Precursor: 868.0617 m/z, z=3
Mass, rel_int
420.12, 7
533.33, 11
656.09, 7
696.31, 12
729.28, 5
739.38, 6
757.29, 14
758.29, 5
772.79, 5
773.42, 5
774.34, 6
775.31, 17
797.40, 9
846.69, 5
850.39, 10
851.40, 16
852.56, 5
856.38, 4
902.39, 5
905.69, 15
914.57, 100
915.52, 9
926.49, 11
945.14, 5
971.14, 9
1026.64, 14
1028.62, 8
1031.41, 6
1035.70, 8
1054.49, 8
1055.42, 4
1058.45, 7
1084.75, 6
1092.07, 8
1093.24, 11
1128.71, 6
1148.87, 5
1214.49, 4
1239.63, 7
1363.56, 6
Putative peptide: SSATAEDLPDASFAGQQETYLNMR
Chance of being right: 99%
Not ruled out: none close
Modified residues: none
Molecular formula: C109H168N30O42S
Calculated mass: 2601.1653 Da
Mass error: -0.8 ppm
Intensity explained: 76%
Bonds covered: 14 of 23
Observed mass: 2601.163 Da
Stretches of unproven order: S1-T4, P9-A11, F13-A14, G15-Q16, N22-R24
Fragment annotation: y16^2 at 914.57, b8 at 775.31, y16-H2O^2 at 905.69, b8-H2O at 757.29, b20-H2O^2 at 1026.64, y5 at 696.31, y19^2 at 1093.24, y7 at 926.49, y4 at 533.33, y6 at 797.40, y17^2 at 971.14, y8 at 1054.49, b21^2 at 1092.07, y18^2 at 1028.62, b20^2 at 1035.70, b11 at 1058.45, y10 at 1239.63, y3 at 420.12, y20^2 at 1128.71, b14 at 1363.56, y13^2 at 772.79, y12^2 at 729.28, b8-H2O iso1 at 758.29, b19-H2O^2 at 945.14, y8 iso1 at 1055.42

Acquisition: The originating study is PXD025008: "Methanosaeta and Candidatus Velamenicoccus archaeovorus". Conditions of this sample: run type: fraction series; organism: Methanosaeta and Candidatus Velamenicoccus archaeovorus (enrichment culture); material: cells; medium: methanogenic medium with limonene as carbon source; fraction: gel slice 02. For digestion, trypsin was used. Measured on LTQ Orbitrap Velos (CID). Fragment m/z values are accurate only to about 0.5.